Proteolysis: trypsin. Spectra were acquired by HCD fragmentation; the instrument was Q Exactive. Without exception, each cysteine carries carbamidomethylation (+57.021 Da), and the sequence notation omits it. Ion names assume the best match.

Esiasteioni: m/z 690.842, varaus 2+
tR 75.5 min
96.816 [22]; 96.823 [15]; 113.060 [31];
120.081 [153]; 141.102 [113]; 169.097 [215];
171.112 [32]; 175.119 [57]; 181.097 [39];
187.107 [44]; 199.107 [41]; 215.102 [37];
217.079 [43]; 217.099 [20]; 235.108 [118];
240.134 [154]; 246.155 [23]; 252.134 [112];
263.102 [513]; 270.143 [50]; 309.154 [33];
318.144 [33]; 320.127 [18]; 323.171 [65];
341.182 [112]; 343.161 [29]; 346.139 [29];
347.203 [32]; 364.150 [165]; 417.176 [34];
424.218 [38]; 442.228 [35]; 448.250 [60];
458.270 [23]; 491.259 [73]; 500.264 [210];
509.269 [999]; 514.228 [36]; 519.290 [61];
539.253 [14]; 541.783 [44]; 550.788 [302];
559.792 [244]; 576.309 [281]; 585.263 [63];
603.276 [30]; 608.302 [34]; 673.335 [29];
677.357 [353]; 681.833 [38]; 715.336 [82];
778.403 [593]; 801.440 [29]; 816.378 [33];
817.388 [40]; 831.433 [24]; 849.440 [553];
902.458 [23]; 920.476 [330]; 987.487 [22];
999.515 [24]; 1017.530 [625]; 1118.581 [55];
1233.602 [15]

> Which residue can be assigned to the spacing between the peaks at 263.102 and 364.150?
The gap is 101.048, which matches threonine (T), residue mass 101.048.

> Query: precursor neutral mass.
In daltons, 1379.669, from (m/z − 1.00728) × 2.

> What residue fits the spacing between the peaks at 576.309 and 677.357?
The difference is 101.048, which corresponds to threonine (T), residue mass 101.048.

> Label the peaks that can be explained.
509.269 y11++; 1017.530 y11; 778.403 y8; 849.440 y9; 263.102 b2; 677.357 y7; 920.476 y10; 550.788 y12-H2O++; 576.309 y6; 559.792 y12++; 169.097 PA internal; 500.264 y11-H2O++; 364.150 b3; 240.134 PAA internal; 120.081 Imm-F; 235.108 a2; 141.102 PA-CO internal; 341.182 TPAA internal; 252.134 TPA-H2O internal; 585.263 b6-H2O; 519.290 y5; 448.250 y4; 175.119 y1; 1118.581 y12; 270.143 TPA internal; 199.107 TP internal; 181.097 TP-H2O internal; 681.833 p-H2O++; 514.228 b5-H2O; 442.228 PAATT internal; 608.302 y13-H2O++; 171.112 TP-CO internal; 347.203 y3; 603.276 b6; 346.139 b3-H2O; 831.433 y9-H2O; 999.515 y11-H2O; 246.155 y2; 1233.602 y13

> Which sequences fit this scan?
FDTPAATTGATTAR
Match confidence: confident

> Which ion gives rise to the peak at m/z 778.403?
mz=778.403; ion=y8; description=the last 8 residues (TTGATTAR), charge 1+

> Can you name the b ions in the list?
b2, b3 and b6.

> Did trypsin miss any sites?
The peptide contains none.

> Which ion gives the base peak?
m/z 509.269 is labelled y11++, which refers to the last 11 residues (PAATTGATTAR), charge 2+.